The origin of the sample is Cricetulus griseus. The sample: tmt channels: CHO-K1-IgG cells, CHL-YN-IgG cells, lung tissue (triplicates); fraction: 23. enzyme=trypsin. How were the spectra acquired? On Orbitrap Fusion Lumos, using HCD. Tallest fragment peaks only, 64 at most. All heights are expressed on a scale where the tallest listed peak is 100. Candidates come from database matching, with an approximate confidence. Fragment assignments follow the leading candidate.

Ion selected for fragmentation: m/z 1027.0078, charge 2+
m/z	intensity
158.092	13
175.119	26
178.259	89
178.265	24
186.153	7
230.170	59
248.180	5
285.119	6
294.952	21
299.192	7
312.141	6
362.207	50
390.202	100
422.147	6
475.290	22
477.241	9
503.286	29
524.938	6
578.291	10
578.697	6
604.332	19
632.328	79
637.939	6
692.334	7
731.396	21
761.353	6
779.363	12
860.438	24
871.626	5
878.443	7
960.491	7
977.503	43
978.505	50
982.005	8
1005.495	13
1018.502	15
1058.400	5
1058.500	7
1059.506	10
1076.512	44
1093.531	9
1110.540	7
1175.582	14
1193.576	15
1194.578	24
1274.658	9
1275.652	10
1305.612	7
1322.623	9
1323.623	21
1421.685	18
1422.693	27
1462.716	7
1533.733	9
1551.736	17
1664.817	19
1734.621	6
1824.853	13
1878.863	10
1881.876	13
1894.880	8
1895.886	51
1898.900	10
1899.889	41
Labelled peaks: 175.12 y1, 477.24 y5, 578.29 y6, 692.33 y7, 779.36 y8, 977.50 y10, 1193.58 y12, 1322.62 y13, 1421.69 y14, 390.20 b1, 503.29 b2, 632.33 b3, 731.40 b4, 860.44 b5, 1076.51 b7, 1175.58 b8, 1274.66 b9, 158.09 y1-NH3, 761.35 y8-H2O, 1058.50 b7-H2O, 362.21 a1, 475.29 a2, 604.33 a3, 1018.50 p-NH3++, 230.17 cleaved tag, 978.51 y10 M+1, 1275.65 b9 M+1, 1422.69 y14 M+1
Putative peptide: [+229.1629]-C[+57.0215]IEVETDVVSNTSGSAR
Chance of being right: 98%
Mods: a TMT 6/10/11-plex tag on the N-terminus and carbamidomethylation on C1
Molecular formula: C80[13C]4H142N23[15N]O33S
Error: +0.7 ppm
Share of listed intensity explained: 59%
Order not fixed by the main ion series: T6-D7, S13-A16